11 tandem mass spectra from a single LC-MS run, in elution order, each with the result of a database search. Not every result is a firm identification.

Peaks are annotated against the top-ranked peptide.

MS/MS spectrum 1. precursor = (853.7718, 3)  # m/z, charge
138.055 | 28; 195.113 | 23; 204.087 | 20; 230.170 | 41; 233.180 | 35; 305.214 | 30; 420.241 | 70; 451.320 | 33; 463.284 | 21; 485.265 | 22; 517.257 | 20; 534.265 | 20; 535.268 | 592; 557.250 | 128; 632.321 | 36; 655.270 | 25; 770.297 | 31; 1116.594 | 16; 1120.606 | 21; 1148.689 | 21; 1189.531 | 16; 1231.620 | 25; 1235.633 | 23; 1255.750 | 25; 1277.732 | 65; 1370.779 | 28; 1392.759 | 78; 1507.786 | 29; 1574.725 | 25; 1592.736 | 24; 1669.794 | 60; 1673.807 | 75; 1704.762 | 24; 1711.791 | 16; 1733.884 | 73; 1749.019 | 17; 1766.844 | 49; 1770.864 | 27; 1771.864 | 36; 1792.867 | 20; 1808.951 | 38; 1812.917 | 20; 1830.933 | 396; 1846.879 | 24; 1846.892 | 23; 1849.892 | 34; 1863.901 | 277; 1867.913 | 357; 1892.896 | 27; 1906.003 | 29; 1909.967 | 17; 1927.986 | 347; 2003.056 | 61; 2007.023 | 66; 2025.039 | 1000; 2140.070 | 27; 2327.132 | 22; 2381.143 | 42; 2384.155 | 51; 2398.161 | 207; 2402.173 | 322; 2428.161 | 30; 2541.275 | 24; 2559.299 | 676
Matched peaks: 451.320 y1; 1277.732 y5; 1392.759 y6; 1507.786 y7; 1733.884 y9; 1830.933 y10; 1927.986 y11; 2025.039 y12; 2140.070 y13; 420.241 b1; 535.268 b2; 632.321 b3; 1812.917 y10-18; 1909.967 y11-18; 2007.023 y12-18; 517.257 b2-18; 2559.299 precursor; 195.113 int(PP); 305.214 cleaved tag
First choice: (+304.21)-DDPPPPEDDENK(+304.21)EK(+304.21) with a sodium ion in place of a proton (+21.982 Da) (unlocalised) (highly likely, 90%)

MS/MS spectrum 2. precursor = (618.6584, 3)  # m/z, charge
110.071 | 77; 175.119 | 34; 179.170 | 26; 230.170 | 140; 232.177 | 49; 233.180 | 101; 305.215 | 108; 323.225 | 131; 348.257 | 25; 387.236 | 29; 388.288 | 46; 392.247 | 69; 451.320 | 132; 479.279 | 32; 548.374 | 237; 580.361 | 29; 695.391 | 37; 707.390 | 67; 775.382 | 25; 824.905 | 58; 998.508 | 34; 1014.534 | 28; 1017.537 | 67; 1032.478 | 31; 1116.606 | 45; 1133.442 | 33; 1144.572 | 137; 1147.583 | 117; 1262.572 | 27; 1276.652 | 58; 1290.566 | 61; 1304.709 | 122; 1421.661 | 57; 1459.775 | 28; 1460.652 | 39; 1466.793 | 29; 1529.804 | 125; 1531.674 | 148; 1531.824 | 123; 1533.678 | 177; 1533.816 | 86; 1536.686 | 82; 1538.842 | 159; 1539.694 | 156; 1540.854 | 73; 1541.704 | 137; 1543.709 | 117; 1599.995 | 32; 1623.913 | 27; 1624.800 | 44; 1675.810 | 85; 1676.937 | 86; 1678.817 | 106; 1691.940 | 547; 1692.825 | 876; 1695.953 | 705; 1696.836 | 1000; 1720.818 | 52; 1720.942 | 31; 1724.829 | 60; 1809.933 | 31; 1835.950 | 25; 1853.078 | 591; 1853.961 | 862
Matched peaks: -
First choice: not identified

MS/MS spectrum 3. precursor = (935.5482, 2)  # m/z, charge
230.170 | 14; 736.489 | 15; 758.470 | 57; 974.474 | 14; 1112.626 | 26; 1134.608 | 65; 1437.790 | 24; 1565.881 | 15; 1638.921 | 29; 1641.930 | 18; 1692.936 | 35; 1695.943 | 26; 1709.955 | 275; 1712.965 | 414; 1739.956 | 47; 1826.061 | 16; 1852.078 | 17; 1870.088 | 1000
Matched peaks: 736.489 y4; 1134.608 b4; 1870.088 precursor
First choice: (+304.21)-EK(+304.21)MDLTAK(+304.21) plus a sodium ion in place of a proton (+21.982 Da), site not determined (about even, 40%)

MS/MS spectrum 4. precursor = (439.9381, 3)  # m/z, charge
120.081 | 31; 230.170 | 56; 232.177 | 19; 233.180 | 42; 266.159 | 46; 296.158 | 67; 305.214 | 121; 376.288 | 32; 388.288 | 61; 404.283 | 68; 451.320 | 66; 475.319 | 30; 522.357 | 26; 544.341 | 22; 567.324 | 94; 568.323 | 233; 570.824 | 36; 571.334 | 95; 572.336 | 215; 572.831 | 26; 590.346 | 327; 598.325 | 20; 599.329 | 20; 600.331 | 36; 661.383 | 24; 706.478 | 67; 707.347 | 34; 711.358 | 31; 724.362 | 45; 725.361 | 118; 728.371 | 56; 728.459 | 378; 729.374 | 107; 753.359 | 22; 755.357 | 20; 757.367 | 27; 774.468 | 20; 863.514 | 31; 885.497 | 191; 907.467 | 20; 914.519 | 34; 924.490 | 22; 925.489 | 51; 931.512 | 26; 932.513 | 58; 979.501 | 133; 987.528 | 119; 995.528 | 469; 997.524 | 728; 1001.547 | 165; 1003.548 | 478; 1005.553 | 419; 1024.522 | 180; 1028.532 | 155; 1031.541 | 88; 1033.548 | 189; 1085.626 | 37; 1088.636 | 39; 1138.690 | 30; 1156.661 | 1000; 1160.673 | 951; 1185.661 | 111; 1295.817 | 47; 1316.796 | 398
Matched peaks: -
First choice: not identified

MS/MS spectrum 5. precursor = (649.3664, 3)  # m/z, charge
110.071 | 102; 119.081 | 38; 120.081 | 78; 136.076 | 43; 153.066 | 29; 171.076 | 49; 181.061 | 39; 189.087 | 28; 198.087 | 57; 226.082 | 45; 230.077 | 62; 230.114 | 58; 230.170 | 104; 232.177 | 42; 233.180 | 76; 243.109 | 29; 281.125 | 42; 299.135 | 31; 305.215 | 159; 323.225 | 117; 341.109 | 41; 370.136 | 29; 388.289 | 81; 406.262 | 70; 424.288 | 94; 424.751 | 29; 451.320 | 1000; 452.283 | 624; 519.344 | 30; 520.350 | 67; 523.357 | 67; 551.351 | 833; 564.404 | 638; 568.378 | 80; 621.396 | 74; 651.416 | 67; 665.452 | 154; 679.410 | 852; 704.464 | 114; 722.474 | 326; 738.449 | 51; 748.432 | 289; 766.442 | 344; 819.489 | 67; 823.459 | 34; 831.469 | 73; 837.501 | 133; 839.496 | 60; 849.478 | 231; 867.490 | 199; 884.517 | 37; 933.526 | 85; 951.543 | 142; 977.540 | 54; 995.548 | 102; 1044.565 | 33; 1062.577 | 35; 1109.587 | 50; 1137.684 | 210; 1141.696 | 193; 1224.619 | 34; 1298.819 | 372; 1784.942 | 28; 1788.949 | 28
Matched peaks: 451.320 y1; 564.404 y2; 665.452 y3; 722.474 y4; 837.501 y5; 951.543 y6; 452.283 b1; 551.351 b2; 679.410 b3; 766.442 b4; 867.490 b5; 995.548 b6; 1109.587 b7; 1224.619 b8; 704.464 y4-18; 819.489 y5-18; 933.526 y6-18; 1062.577 y7-17; 748.432 b4-18; 849.478 b5-18; 977.540 b6-18; 424.288 a1; 523.357 a2; 651.416 a3; 738.449 a4; 839.496 a5; 171.076 int(ST-18); 189.087 int(ST); 230.077 int(NN(+0.98)); 230.114 int(TQ); 243.109 int(QN); 120.081 immonium F; 305.215 cleaved tag
First choice: (+304.21)-FVQSTQNN(+0.98)GTLK(+304.21) (almost certain, 99%)
Calculated mass: 1945.0766 Da; Bond coverage: 11 of 11; Protein's organism: Rattus norvegicus

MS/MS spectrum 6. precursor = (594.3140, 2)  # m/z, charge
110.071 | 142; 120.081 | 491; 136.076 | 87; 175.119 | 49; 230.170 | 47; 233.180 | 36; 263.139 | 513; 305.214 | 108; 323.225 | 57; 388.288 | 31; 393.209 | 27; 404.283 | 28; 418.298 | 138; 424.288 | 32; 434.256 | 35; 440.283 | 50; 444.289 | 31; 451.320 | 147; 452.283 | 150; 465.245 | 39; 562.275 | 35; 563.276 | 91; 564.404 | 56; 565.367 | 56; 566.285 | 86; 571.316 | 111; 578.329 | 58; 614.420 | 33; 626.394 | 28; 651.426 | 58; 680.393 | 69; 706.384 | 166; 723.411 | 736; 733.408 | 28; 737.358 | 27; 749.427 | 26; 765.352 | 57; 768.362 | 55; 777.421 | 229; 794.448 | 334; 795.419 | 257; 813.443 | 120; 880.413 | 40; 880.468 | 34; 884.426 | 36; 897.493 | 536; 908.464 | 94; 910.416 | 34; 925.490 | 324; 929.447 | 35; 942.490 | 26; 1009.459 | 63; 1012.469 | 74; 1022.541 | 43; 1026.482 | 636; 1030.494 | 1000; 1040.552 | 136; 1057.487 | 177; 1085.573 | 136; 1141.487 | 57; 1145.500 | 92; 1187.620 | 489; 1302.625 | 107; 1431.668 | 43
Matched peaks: 263.139 y2; 723.411 b3; 794.448 b4; 925.490 b5; 1022.541 b6; 706.384 b3-17; 777.421 b4-17; 908.464 b5-17; 897.493 a5; 1187.620 precursor; 120.081 immonium F; 305.214 cleaved tag
First choice: (+304.21)-RFDAMPF (highly likely, 90%)
Calculated mass: 1186.6130 Da; Bond coverage: 4 of 6; Protein's organism: Rattus norvegicus

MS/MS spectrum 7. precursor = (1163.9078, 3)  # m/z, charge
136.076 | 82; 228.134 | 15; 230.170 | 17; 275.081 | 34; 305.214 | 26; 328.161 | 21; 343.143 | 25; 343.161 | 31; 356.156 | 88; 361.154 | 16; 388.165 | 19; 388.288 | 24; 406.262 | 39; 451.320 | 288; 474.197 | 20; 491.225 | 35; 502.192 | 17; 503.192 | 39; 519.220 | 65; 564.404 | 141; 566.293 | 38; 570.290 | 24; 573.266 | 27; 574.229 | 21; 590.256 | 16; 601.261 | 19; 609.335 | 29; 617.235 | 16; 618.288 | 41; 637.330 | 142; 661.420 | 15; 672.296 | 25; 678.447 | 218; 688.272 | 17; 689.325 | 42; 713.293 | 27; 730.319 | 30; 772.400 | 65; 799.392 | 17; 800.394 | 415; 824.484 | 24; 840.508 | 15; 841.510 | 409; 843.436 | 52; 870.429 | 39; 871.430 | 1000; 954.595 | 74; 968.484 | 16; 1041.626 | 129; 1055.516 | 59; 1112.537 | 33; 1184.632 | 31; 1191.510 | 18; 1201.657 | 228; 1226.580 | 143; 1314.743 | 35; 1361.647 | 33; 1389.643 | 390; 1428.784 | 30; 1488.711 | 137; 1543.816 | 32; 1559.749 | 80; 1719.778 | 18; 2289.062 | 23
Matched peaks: 451.320 y1; 564.404 y2; 678.447 y3; 841.510 y4; 954.595 y5; 1041.626 y6; 1201.657 y7; 1314.743 y8; 1428.784 y9; 1543.816 y10; 406.262 b1; 566.293 b2; 637.330 b3; 800.394 b4; 871.430 b5; 968.484 b6; 1055.516 b7; 1112.537 b8; 1226.580 b9; 1389.643 b10; 1488.711 b11; 1559.749 b12; 1719.778 b13; 2289.062 b19; 661.420 y3-17; 824.484 y4-17; 1184.632 y7-17; 609.335 a3; 772.400 a4; 843.436 a5; 1361.647 a10; 228.134 int(NI); 275.081 int(C(+57.02)GG); 343.143 int(IC(+57.02)S-18); 343.161 int(LDN); 356.156 int(PSGN); 361.154 int(IC(+57.02)S); 388.165 int(NIC(+57.02)); 503.192 int(DNIC(+57.02)); 519.220 int(PSGNY); 618.288 int(PSGNYV); 136.076 immonium Y; 305.214 cleaved tag
First choice: (+304.21)-TC(+57.02)AYAPSGNYVAC(+57.02)GGLDNIC(+57.02)SIYNLK(+304.21) (almost certain, 99%)
Calculated mass: 3488.7024 Da; Bond coverage: 23 of 25

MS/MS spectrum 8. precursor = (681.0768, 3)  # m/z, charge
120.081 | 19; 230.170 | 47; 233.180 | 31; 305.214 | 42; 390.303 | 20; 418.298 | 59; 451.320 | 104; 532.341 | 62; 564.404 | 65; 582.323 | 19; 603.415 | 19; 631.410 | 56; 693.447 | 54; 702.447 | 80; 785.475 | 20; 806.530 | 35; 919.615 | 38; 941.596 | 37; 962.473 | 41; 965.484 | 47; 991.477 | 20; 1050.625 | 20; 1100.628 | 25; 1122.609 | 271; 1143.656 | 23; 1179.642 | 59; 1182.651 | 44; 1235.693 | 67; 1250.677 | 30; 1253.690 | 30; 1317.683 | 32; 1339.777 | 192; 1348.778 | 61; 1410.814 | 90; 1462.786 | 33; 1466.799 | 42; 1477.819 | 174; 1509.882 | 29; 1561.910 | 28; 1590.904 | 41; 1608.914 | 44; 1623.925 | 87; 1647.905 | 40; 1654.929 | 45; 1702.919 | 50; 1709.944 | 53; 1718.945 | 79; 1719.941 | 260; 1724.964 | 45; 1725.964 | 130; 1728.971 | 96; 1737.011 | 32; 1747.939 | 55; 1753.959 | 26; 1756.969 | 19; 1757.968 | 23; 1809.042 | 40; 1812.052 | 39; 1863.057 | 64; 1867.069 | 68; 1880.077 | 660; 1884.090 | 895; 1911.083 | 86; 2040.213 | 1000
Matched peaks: 451.320 y1; 564.404 y2; 693.447 y3; 806.530 y4; 919.615 y5; 1143.656 y7; 1339.777 y9; 1410.814 y10; 1509.882 y11; 1623.925 y12; 418.298 b1; 532.341 b2; 631.410 b3; 702.447 b4; 1122.609 b8; 1235.693 b9; 1348.778 b10; 1477.819 b11; 1590.904 b12; 390.303 a1; 603.415 a3; 305.214 cleaved tag
First choice: (+304.21)-LNVAPVSDIIEIK(+304.21) with a sodium ion in place of a proton (+21.982 Da) (unlocalised) (highly likely, 90%)
Protein's organism: Rattus norvegicus

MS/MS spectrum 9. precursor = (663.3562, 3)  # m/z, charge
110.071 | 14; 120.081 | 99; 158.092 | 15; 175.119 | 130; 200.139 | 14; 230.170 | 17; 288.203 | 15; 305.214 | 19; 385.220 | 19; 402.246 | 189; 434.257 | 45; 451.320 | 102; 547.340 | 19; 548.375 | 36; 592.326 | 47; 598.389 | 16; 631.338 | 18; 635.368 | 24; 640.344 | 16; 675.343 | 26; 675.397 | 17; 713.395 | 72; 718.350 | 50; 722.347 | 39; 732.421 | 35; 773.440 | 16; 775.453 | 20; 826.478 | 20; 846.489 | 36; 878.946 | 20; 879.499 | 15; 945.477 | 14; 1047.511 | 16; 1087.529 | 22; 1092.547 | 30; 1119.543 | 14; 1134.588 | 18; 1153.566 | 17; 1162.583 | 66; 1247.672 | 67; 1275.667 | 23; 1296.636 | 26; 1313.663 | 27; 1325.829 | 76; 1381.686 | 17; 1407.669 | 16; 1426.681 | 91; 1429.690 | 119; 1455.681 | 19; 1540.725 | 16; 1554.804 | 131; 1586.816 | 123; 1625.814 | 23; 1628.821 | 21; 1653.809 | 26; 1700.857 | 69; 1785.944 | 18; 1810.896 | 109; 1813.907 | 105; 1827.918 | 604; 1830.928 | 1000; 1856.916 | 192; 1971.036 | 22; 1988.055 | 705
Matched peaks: -
First choice: no peptide assigned

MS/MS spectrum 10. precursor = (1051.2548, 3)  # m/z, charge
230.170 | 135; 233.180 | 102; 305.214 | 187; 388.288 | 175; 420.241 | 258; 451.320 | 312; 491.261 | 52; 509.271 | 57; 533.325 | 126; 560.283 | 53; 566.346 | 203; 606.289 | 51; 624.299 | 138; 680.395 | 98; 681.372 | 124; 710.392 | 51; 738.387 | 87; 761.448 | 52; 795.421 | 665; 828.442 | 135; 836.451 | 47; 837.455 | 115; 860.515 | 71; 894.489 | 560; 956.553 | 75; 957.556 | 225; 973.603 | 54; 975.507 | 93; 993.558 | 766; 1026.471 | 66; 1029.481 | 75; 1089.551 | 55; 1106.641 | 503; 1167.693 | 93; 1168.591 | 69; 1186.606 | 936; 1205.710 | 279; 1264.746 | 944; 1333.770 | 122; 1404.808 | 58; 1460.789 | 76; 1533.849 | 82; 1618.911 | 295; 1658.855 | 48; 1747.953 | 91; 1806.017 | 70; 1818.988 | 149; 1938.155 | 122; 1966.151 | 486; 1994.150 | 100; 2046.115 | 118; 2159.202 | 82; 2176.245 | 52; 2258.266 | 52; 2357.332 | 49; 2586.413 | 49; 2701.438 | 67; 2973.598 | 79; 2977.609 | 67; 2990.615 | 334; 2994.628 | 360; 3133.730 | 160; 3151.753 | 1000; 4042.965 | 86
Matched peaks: 451.320 y1; 566.346 y2; 681.372 y3; 828.442 y4; 975.507 y5; 1089.551 y6; 1186.606 y7; 1618.911 y8; 1747.953 y9; 1818.988 y10; 2046.115 y12; 2159.202 y13; 2258.266 y14; 2357.332 y15; 420.241 b1; 533.325 b2; 680.395 b3; 795.421 b4; 894.489 b5; 993.558 b6; 1106.641 b7; 1205.710 b8; 1333.770 b9; 1404.808 b10; 1533.849 b11; 1966.151 b12; 2586.413 b17; 2701.438 b18; 1168.591 y7-18; 1938.155 a12; 3151.753 precursor; 761.448 int(QAEK(+304.21)); 305.214 cleaved tag
First choice: (+304.21)-DLFDVVIVQAEK(+304.21)PNFFN(+0.98)DK(+304.21) (almost certain, 99%)
Calculated mass: 3150.7423 Da; Bond coverage: 18 of 18

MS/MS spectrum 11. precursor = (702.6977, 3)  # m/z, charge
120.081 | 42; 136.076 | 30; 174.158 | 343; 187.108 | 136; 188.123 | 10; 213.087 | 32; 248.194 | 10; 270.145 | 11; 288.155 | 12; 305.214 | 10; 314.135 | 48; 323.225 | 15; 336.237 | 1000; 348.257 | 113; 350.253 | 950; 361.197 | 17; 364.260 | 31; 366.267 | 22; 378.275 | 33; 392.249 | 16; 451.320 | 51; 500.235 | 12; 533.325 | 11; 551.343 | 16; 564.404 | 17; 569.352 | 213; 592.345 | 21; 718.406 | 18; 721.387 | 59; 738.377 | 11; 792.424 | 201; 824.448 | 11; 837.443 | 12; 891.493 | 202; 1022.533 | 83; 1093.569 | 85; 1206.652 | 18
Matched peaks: 187.108 y2; 288.155 y3; 500.235 y5; 592.345 b3; 721.387 b4; 792.424 b5; 891.493 b6; 1022.533 b7; 1093.569 b8; 1206.652 b9; 270.145 y3-18; 314.135 int(TPD); 305.214 cleaved tag
First choice: (+304.21)-MGVEAVMALLEGTPDTPA (almost certain, 99%)
Calculated mass: 2105.0709 Da; Bond coverage: 10 of 17; Protein's organism: Rattus norvegicus

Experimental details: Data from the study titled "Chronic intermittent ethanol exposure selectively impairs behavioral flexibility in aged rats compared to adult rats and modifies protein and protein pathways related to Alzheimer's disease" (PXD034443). Organism: Rattus norvegicus. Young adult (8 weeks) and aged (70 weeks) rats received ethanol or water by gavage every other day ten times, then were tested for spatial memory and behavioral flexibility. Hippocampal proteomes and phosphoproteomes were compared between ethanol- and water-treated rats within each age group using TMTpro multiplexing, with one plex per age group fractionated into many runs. Sample conditions: material: hippocampus; time: aged (70 weeks old at start); tmt mix: ethanol gavage and water gavage rats; fraction: 8. Proteolysis: trypsin. The data come from Q Exactive HF.